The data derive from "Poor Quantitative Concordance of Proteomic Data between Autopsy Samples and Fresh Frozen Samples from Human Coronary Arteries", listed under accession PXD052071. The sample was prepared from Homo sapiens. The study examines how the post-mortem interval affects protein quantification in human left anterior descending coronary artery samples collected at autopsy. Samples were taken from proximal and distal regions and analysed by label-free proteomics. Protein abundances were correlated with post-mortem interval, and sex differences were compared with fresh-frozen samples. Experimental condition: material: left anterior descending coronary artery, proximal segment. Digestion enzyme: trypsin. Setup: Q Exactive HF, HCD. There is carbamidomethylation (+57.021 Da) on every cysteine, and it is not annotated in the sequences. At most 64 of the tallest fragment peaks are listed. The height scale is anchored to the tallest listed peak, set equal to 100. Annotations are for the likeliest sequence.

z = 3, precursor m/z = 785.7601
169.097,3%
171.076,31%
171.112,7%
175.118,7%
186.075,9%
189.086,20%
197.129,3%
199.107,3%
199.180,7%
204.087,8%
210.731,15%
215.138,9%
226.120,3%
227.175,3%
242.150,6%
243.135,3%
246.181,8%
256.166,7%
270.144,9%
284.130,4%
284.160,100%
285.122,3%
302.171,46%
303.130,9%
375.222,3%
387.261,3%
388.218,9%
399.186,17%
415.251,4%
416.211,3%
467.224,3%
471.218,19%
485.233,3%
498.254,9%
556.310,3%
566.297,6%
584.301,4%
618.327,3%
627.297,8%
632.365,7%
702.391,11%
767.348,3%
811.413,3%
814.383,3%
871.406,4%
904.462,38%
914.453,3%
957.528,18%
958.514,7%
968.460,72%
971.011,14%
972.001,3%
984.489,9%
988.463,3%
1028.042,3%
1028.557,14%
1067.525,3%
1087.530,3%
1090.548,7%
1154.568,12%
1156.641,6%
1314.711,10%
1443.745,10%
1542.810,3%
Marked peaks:
- 246.181: y2+ +VK
- 375.222: y3+ +E
- 632.365: y5+ +KE
- 957.528: y8+ +PVE
- 1028.557: y9+ +A
- 1156.641: y10+ +K
- 1314.711: y12+ +GT
- 1443.745: y13+ +E
- 1542.810: y14+ +V
- 971.011: y18++
- 189.086: b2+ +ST
- 302.171: b3+ +I
- 415.251: b4+ +L
- 171.076: b2-H2O+
- 284.160: b3-H2O+
- 387.261: a4+
- 169.097: int(AP)
- 171.112: int(PT-CO)
- 197.129: int(PV)
- 199.107: int(PT)
- 199.180: int(IL-CO)
- 215.138: int(TI)
- 227.175: int(IL)
- 270.144: int(PTA)
- 399.186: int(PTAE)
- 498.254: int(PTAEV)
- 627.297: int(PTAEVE)
Proposed sequence: STILPTAEVEGTKAPVEKEEVK (prob. 0.99)
Formula: C103H175N25O37 | Calculated mass: 2354.2581 Da | Error: +0.2 ppm | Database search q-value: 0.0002 | Precursor neutral mass: 2354.258 Da | Residues the ladder does not order: S1-T2, P5-E8, G11-T12, P15-E17, K18-E19, V21-K22
Probably co-isolated: STGGISVPGPM[Oxidation]GPSGPR/2 at m/z 785.39, with y1+ 175.118, b4+ 303.130, b5+ 416.211, y8+ 814.383, y9+ 871.406, y10+ 968.460, y11+ 1067.525